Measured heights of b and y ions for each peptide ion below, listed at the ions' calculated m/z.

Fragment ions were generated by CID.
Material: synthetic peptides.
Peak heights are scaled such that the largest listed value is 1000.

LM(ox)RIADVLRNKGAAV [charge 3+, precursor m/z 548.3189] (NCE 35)
358.214|45 "y7^2"
414.756|91 "y8^2"
464.290|1000 "y9^2"
464.768|500 "b8^2"
521.804|182 "y10^2"
530.312|45 "b4"
663.887|136 "b11^2"
692.398|45 "b12^2"
716.376|500 "b6"
727.917|273 "b13^2"
763.435|136 "b14^2"

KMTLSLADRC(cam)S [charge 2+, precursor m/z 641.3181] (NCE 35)
260.143|110 "b2"
266.081|30 "y2"
361.190|40 "b3"
373.217|60 "b7^2"
404.685|10 "y7^2"
422.182|420 "y3"
474.274|120 "b4"
508.781|100 "b9^2"
537.209|220 "y4"
561.307|60 "b5"
577.271|30 "y10^2"
588.797|410 "b10^2"
608.246|570 "y5"
674.391|160 "b6"
721.330|400 "y6"
745.428|110 "b7"
808.362|880 "y7"
860.455|300 "b8"
921.446|370 "y8"
1016.556|70 "b9"
1022.494|1000 "y9"
1153.534|690 "y10"

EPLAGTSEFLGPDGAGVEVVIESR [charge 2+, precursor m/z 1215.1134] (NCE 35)
391.194|40 "y3"
504.278|100 "y4"
603.346|100 "y5"
656.325|10 "b7"
692.857|20 "y14^2"
702.414|50 "y6"
749.399|90 "y15^2"
785.368|20 "b8"
831.457|150 "y7"
930.525|40 "y8"
932.436|40 "b9"
981.494|10 "y19^2"
987.547|230 "y9"
1010.005|90 "y20^2"
1045.520|270 "b10"
1058.584|40 "y10"
1102.542|130 "b11"
1115.605|210 "y11"
1150.592|10 "y23^2"
1230.632|10 "y12"
1314.621|90 "b13"
1327.685|450 "y13"
1384.707|1000 "y14"
1442.680|50 "b15"
1497.791|250 "y15"
1499.701|10 "b16"
1598.770|30 "b17"
1644.859|160 "y16"
1727.812|20 "b18"
1773.902|50 "y17"
1826.881|30 "b19"
1860.934|60 "y18"
1925.949|40 "b20"
1961.981|10 "y19"

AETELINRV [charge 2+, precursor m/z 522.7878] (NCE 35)
201.087|90 "b2"
274.187|40 "y2"
302.135|50 "b3"
388.230|350 "y3"
422.748|210 "y7^2"
431.177|60 "b4"
464.248|1000 "b8^2"
501.314|390 "y4"
544.261|170 "b5"
614.398|200 "y5"
657.345|200 "b6"
743.441|90 "y6"
771.388|20 "b7"
844.489|210 "y7"
927.489|50 "b8"

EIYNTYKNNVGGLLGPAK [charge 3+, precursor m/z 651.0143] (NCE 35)
315.203|10 "y3"
372.224|150 "y4"
406.197|30 "b3"
456.727|30 "b7^2"
485.308|90 "y5"
520.240|20 "b4"
570.770|130 "b9^2"
598.392|40 "y6"
620.304|340 "b10^2"
621.288|240 "b5"
655.414|20 "y7"
665.878|40 "y13^2"
712.435|1000 "y8"
716.401|60 "y14^2"
733.867|60 "b13^2"
773.423|50 "y15^2"
784.351|20 "b6"
790.409|120 "b14^2"
811.504|30 "y9"
818.920|80 "b15^2"
854.954|120 "y16^2"
1140.532|20 "b9"

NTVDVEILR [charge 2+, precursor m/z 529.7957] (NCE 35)
175.119|160 "y1"
216.098|310 "b2"
288.203|150 "y2"
315.166|190 "b3"
401.287|120 "y3"
422.250|70 "y7^2"
430.193|110 "b4"
472.774|100 "y8^2"
629.398|160 "y5"
658.304|30 "b6"
744.425|1000 "y6"
771.388|40 "b7"
843.493|950 "y7"
884.472|50 "b8"

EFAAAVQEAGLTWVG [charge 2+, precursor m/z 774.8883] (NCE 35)
361.187|273 "y3"
419.193|91 "b4"
462.235|364 "y4"
490.230|182 "b5"
575.319|182 "y5"
589.298|1000 "b6"
632.340|364 "y6"
703.377|455 "y7"
717.357|364 "b7"
832.420|364 "y8"
846.399|273 "b8"
917.436|455 "b9"
960.479|1000 "y9"
974.458|91 "b10"
1059.547|364 "y10"
1087.542|546 "b11"
1130.584|182 "y11"
1188.589|546 "b12"
1201.621|182 "y12"
1272.658|364 "y13"
1374.669|455 "b13"

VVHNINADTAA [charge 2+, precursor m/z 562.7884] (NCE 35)
161.092|10 "y2"
262.140|30 "y3"
336.203|10 "b3"
377.167|40 "y4"
432.222|20 "b8^2"
448.204|30 "y5"
450.246|20 "b4"
482.746|330 "b9^2"
513.254|20 "y10^2"
518.265|1000 "b10^2"
677.373|60 "b6"
748.410|100 "b7"
863.437|110 "b8"
964.485|190 "b9"

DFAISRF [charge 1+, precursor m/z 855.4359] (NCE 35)
263.103|20 "b2"
334.140|50 "b3"
447.224|20 "b4"
593.341|80 "y5"
690.357|110 "b6"
740.409|1000 "y6"

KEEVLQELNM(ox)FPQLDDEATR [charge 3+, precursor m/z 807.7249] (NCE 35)
258.145|10 "b2"
276.167|20 "y2"
347.204|30 "y3"
387.187|20 "b3"
410.196|10 "y7^2"
474.225|10 "y8^2"
476.246|50 "y4"
485.266|20 "b8^2"
486.256|90 "b4"
522.751|570 "y9^2"
542.288|30 "b9^2"
591.273|100 "y5"
596.286|210 "y10^2"
599.340|140 "b5"
615.805|180 "b10^2"
669.803|60 "y11^2"
689.340|260 "b11^2"
706.300|280 "y6"
726.825|150 "y12^2"
727.398|310 "b6"
737.866|70 "b12^2"
783.367|190 "y13^2"
819.384|200 "y7"
847.888|140 "y14^2"
856.441|120 "b7"
858.437|150 "b14^2"
911.917|160 "y15^2"
915.951|90 "b15^2"
947.443|90 "y8"
968.459|160 "y16^2"
969.525|170 "b8"
973.464|50 "b16^2"
1017.994|60 "y17^2"
1037.985|50 "b17^2"
1044.496|1000 "y9"
1073.504|50 "b18^2"
1082.515|20 "y18^2"
1083.568|70 "b9"
1124.028|30 "b19^2"
1147.036|50 "y19^2"
1191.564|110 "y10"
1230.604|80 "b10"
1338.599|10 "y11"
1377.672|200 "b11"
1452.642|20 "y12"